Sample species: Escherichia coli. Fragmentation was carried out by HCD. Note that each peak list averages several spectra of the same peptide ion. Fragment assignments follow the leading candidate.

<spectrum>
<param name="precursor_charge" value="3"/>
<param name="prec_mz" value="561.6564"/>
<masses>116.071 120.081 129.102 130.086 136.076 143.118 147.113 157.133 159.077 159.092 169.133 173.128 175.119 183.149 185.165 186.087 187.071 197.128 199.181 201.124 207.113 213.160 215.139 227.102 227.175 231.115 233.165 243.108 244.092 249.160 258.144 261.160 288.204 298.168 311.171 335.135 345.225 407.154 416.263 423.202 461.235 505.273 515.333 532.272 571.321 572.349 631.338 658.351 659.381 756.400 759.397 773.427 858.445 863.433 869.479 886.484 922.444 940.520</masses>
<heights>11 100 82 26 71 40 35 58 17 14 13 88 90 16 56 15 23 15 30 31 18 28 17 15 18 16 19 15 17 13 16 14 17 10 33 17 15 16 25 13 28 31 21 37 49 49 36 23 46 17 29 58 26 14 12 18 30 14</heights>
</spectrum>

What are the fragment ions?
{"175.119": "y1", "773.427": "y7", "185.165": "a2", "572.349": "y5", "659.381": "y6", "213.160": "b2", "416.263": "y3", "515.333": "y4", "288.204": "y2", "756.400": "y7-NH3", "940.520": "y9-NH3", "869.479": "y8-NH3"}

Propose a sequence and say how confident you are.
  VLANQSLALNSGVQIR (confidence 99%)

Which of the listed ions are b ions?
b2.

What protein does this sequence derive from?
Polyamine export protein (paeA, P0AE45), residues 269 to 284.

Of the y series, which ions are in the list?
y1, y2, y3, y4, y5, y6 and y7.

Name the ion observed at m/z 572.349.
m/z 572.349 is assigned as y5, that is, the last 5 residues (GVQIR), charge 1+.